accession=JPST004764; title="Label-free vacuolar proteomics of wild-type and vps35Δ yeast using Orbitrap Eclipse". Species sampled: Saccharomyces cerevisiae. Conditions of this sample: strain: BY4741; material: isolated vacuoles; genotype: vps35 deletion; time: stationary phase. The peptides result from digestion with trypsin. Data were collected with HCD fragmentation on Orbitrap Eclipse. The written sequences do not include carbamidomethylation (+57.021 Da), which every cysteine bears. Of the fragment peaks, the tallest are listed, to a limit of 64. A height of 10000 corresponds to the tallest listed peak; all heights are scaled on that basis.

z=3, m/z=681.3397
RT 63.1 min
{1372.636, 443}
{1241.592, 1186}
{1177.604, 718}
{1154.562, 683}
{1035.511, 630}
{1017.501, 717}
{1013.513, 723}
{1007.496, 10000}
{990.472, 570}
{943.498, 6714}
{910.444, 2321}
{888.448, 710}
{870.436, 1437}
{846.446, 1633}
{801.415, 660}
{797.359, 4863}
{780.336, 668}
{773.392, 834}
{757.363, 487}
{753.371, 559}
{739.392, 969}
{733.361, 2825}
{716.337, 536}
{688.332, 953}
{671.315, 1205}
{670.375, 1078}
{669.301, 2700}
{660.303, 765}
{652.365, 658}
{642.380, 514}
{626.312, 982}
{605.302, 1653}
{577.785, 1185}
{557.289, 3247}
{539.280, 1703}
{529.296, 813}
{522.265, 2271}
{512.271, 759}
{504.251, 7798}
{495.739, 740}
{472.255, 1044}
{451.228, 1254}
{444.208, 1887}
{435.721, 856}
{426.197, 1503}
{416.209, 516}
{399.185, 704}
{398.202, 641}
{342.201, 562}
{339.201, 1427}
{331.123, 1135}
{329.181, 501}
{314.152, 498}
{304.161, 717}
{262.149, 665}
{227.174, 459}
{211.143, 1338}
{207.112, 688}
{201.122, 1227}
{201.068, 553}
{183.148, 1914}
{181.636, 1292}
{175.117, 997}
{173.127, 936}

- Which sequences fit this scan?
  LSGADILMSFPLQM(ox)AFER, probability 0.99

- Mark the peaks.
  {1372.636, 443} y11
{1241.592, 1186} y10
{1177.604, 718} y10-CH4SO
{1154.562, 683} y9
{1035.511, 630} b10
{1017.501, 717} b10-H2O
{1013.513, 723} unassigned
{1007.496, 10000} y8
{990.472, 570} y8-NH3
{943.498, 6714} y8-CH4SO
{910.444, 2321} y7
{888.448, 710} b9
{870.436, 1437} b9-H2O
{846.446, 1633} y7-CH4SO
{801.415, 660} b8
{797.359, 4863} y6
{780.336, 668} y6-NH3
{773.392, 834} unassigned
{757.363, 487} unassigned
{753.371, 559} unassigned
{739.392, 969} unassigned
{733.361, 2825} y6-CH4SO
{716.337, 536} unassigned
{688.332, 953} unassigned
{671.315, 1205} unassigned
{670.375, 1078} b7
{669.301, 2700} y5
{660.303, 765} unassigned
{652.365, 658} b7-H2O
{642.380, 514} a7
{626.312, 982} unassigned
{605.302, 1653} y5-CH4SO
{577.785, 1185} y9^2
{557.289, 3247} b6
{539.280, 1703} b6-H2O
{529.296, 813} a6
{522.265, 2271} y4
{512.271, 759} unassigned
{504.251, 7798} y8^2
{495.739, 740} y8-NH3^2
{472.255, 1044} y8-CH4SO^2
{451.228, 1254} y3
{444.208, 1887} b5
{435.721, 856} unassigned
{426.197, 1503} b5-H2O
{416.209, 516} a5
{399.185, 704} y6^2
{398.202, 641} unassigned
{342.201, 562} internal-DIL
{339.201, 1427} internal-PLQ
{331.123, 1135} internal-SGAD
{329.181, 501} b4
{314.152, 498} unassigned
{304.161, 717} y2
{262.149, 665} unassigned
{227.174, 459} internal-IL
{211.143, 1338} internal-PL
{207.112, 688} unassigned
{201.122, 1227} b2
{201.068, 553} unassigned
{183.148, 1914} internal-PL-CO
{181.636, 1292} unassigned
{175.117, 997} y1
{173.127, 936} a2

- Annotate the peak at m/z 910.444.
  The ion y7 accounts for m/z 910.444: the last 7 residues (LQMAFER), charge 1+.